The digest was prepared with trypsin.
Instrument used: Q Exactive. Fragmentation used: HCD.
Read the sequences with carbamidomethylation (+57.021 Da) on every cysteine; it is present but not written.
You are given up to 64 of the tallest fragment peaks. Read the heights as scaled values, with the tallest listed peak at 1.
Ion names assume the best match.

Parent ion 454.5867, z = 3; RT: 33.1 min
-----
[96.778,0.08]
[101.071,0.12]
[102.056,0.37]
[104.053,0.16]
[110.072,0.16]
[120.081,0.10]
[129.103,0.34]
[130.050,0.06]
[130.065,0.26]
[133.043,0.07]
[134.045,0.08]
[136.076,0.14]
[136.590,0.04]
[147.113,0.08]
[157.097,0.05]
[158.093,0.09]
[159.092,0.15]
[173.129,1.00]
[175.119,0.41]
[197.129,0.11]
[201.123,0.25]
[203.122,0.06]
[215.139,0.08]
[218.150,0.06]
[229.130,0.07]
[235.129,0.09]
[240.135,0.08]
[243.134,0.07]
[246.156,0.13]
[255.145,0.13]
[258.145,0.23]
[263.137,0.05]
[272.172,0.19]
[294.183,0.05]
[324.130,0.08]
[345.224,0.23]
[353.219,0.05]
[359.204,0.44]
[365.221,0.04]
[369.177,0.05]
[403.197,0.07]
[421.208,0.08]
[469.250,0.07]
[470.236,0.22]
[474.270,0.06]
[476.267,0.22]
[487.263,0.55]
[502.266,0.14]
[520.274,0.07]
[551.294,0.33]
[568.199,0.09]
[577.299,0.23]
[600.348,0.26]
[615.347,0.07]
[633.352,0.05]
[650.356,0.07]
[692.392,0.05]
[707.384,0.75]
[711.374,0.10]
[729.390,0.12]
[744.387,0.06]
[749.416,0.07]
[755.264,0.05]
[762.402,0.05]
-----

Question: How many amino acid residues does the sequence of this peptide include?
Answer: The peptide is 11 residues long.

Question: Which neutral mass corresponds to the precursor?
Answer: 1360.738 Da, obtained as 3 × (m/z − 1.00728).

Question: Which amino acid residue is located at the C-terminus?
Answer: That is arginine (R).

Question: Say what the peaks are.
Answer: y1 +R = 175.119, y2 +P = 272.172, y2 2+ = 136.590, y3 +S = 359.204, y4 +Q = 487.263, y5 +L = 600.348, y6 +E = 729.390, b2 +EK = 258.145, b3 +Y = 421.208, b4 +V = 520.274, b6 +LE = 762.402, y1-NH3 = 158.093, y2-NH3 = 255.145, y4-H2O = 469.250, y4-NH3 = 470.236, y4-H2O 2+ = 235.129, y6-H2O = 711.374, b2-H2O = 240.135, b3-H2O = 403.197, b4-H2O = 502.266, b5-H2O = 615.347, b6-H2O = 744.387, a1 = 102.056, internal LE-CO = 215.139, internal LE = 243.134, internal YV = 263.137, imm(Q) = 101.071, imm(Y) = 136.076

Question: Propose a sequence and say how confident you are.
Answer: EKYVLELQSPR
Est. probability: 99%
Could also be: nothing close

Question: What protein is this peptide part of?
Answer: PDZ and LIM domain protein 7 (Celaphus_00003484, A0A212D0I8, Cervus elaphus), residues 283 to 293; number of other genes with the same peptide: 3.

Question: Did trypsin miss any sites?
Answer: Cleavage was missed after K2, for a total of 1.

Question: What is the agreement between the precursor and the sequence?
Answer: Since the calculated m/z is 454.5856, the error works out to +2.4 ppm.